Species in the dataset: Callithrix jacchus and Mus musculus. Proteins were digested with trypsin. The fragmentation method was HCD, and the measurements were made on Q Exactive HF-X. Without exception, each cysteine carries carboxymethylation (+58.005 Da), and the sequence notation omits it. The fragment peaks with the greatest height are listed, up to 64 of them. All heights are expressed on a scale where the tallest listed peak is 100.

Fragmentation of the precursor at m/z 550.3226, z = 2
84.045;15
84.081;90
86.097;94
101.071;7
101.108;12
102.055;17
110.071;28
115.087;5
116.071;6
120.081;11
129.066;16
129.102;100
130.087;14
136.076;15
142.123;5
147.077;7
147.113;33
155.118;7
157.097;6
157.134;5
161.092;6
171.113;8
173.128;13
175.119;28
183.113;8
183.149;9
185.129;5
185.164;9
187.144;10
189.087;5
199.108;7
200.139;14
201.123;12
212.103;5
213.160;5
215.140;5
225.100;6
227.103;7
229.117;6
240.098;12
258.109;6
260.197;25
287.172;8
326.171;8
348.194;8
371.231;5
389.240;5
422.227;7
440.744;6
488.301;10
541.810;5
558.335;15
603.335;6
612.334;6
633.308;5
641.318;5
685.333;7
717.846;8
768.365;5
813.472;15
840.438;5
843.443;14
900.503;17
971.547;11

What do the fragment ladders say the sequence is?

Precursor record: m/z 550.3226 | charge 2+ | neutral mass 1098.631 Da.

The y ladder begins at 19.018 (water plus a proton) and is read from the C-terminus:
y1 147.113: +128.095 = K
y2 260.197: +113.084 = L/I
y3 389.240: +129.043 = E
y5 603.335: +214.095 = a gap, perhaps D + V
y7 813.472: +210.137 = a gap, perhaps L/I + P
y8 900.503: +87.031 = S
y9 971.547: +71.044 = A
Last y ion to whole peptide (MH+): 128.09 = K

For the b series, read from the N-terminus and start from a proton (1.007):
b2 200.139: +199.132 = a gap, perhaps A + K
b3 287.172: +87.033 = S
b 612.334: +325.162 = a stretch of undetermined residues
b 840.438: +228.104 = a gap, perhaps D + L/I, or E + V, or M + P, or N + N
Between the last b ion and the whole peptide (MH+ - H2O): 241.19 = a gap, perhaps K + L/I

Between the cleavages of b 612.334 and y 603.335, by the precursor mass: 115.02 = D
Between the cleavages of b 612.334 and y 389.240, by the precursor mass: 99.07 = V

That gives KAS{210.137}DVELK; these steps do not settle the rest. L = Leu or Ile.

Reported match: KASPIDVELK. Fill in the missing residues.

- PI: calculated 210.137, observed 210.137
The whole peptide comes to 1098.628 Da, against 1098.631 measured.

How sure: 0.99
Identified fragments:
129.102 y(1)-H2O
86.097 imm. L/I
84.081 imm. K-NH3
147.113 y(1)
260.197 y(2)
900.503 y(8)
102.055 imm. E
84.045 imm. E-H2O
813.472 y(7)
200.139 b(2)
130.087 y(1)-NH3
101.108 a(1)
971.547 y(9)
326.171 int. PID
287.172 b(3)
183.113 b(2)-NH3
603.335 y(5)
612.334 b(6)
371.231 y(3)-H2O
541.810 prec-NH3^2
389.240 y(3)
840.438 b(8)